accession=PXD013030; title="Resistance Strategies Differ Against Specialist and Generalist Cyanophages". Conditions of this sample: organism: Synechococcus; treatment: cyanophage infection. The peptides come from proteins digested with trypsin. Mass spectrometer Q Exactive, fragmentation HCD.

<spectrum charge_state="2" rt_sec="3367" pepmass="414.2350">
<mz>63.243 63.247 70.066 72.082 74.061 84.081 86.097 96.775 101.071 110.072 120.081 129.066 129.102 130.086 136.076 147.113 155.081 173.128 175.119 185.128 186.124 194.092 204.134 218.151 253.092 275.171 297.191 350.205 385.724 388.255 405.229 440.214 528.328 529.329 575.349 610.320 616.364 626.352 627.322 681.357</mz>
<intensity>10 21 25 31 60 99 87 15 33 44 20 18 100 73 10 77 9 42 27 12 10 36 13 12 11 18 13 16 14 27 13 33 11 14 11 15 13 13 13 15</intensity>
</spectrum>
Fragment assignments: no assignments
Candidate sequences: no peptide assigned
Observed mass: 826.455 Da